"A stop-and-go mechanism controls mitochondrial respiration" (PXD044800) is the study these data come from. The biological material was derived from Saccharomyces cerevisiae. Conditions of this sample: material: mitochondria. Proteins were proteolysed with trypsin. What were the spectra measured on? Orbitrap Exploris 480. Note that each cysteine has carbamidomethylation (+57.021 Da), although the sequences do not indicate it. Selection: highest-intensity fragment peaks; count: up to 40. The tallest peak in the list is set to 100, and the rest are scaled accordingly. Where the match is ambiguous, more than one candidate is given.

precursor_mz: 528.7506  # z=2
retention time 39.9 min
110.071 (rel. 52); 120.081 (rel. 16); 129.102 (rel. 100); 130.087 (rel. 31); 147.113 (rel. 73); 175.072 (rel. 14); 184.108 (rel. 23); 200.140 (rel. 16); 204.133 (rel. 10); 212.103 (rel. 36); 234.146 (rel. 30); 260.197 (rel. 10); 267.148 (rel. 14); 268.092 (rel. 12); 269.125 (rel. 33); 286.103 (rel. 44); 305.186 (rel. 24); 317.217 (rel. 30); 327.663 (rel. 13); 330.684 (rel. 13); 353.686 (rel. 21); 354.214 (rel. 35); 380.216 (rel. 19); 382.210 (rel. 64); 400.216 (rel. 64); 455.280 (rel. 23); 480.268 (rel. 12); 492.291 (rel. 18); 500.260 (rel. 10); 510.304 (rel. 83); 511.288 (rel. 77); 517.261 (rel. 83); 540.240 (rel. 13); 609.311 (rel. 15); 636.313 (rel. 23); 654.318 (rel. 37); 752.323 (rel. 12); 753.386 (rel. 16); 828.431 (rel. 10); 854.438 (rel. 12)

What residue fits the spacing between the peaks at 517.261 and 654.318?
They sit 137.057 apart, and that matches histidine (H) (residue mass 137.059).

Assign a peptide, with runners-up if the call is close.
DSTVHPDTGK (0.99)

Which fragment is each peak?
- immonium H, 110.071
- y1-H2O, 129.102
- y1-NH3, 130.087
- y1, 147.113
- a2, 175.072
- y2, 204.133
- b3-H2O, 286.103
- y3, 305.186
- y6(2+), 327.663
- y5, 517.261
- b5, 540.240
- y6-H2O, 636.313
- y6, 654.318
- b7, 752.323
- y7, 753.386
- y8, 854.438

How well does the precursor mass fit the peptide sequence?
Theoretical m/z 528.7515; mass error -1.6 ppm.

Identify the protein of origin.
Sideroflexin FSF1 (FSF1, Q12029), residues 74 to 83.

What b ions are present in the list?
b5 and b7.

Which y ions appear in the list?
y1, y2, y3, y5, y6, y7 and y8.